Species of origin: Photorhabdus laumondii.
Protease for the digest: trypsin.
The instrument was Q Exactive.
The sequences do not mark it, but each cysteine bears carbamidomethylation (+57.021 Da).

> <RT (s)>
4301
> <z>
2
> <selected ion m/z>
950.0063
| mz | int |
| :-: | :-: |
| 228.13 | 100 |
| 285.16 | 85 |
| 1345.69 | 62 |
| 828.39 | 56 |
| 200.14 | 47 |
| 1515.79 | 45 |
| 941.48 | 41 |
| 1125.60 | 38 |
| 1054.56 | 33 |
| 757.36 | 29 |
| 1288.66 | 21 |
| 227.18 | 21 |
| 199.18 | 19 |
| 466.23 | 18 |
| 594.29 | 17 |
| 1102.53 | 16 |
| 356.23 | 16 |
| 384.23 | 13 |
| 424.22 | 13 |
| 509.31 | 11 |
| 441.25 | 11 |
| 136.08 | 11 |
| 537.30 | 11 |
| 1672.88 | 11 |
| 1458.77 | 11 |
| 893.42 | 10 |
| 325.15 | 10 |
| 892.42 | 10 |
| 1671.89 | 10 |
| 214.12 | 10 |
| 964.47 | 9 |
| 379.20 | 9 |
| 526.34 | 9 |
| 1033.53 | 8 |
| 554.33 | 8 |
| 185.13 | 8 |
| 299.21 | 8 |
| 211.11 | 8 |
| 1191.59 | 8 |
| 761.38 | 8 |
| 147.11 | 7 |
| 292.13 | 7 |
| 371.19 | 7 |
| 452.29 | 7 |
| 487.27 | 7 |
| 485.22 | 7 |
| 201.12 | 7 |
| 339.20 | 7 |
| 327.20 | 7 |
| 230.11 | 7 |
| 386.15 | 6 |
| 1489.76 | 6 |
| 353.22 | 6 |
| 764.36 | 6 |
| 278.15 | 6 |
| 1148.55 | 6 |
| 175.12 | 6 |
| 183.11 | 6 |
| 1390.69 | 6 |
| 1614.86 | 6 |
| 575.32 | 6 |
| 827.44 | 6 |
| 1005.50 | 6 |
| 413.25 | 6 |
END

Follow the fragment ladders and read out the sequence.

The neutral mass of the precursor (m/z 950.0063, 2+) is 1897.998 Da.

y ladder, read from the C-terminal end, beginning with water plus a proton (19.018):
y1 147.11: +128.09 = K
y2 278.15: +131.04 = M
y3 379.20: +101.05 = T
y4 466.23: +87.03 = S
y5 594.29: +128.06 = Q
y6 757.36: +163.07 = Y
y7 828.39: +71.03 = A
y8 941.48: +113.09 = L/I
y9 1054.56: +113.08 = L/I
y10 1125.60: +71.04 = A
y11 1288.66: +163.06 = Y
y12 1345.69: +57.03 = G
y13 1458.77: +113.08 = L/I
y14 1515.79: +57.02 = G
y15 1614.86: +99.07 = V
y16 1671.89: +57.03 = G
Whole peptide (MH+) minus the last y ion: 227.12 = a mass that would fit L/I + N, or Q + V

Reading from the N-terminal end, the b series starts at a proton (1.007):
b2 228.13: +227.12 = a mass that would fit A + R, or L/I + N, or Q + V
b3 285.16: +57.03 = G
b4 384.23: +99.07 = V
b5 441.25: +57.02 = G
b6 554.33: +113.08 = L/I

Together the steps give <gap 227.12>GVGLGYALLAYQSTMK, with each open stretch written as its mass. I and L are not distinguished.

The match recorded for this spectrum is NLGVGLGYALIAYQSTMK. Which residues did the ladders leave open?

227.12 = NL (calculated 227.127)
The whole peptide comes to 1897.997 Da, against 1897.998 measured.

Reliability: almost certain
Labelled peaks:
Imm-Y 136.08
y1 147.11
AL internal 185.13
LI-CO internal 199.18
a2 200.14
b2-NH3 211.11
GVG internal 214.12
LI internal 227.18
b2 228.13
y2 278.15
b3 285.16
YQ internal 292.13
LGVG internal 327.20
a4 356.23
y3 379.20
b4 384.23
a5 413.25
b5-NH3 424.22
b5 441.25
y4 466.23
a6 526.34
b6-NH3 537.30
b6 554.33
y5 594.29
y6 757.36
b9-H2O 827.44
y7 828.39
y8 941.48
y9 1054.56
y10 1125.60
y11 1288.66
y12 1345.69
y13 1458.77
y14 1515.79
y15 1614.86
y16 1671.89
y16 iso1 1672.88
Probably co-isolated: GALEIALAHTGAGFSCVGQIMAESEGIR (3+, m/z 949.14): y1 175.12, b4 371.19, y7 761.38, y8 892.42, y9 1005.50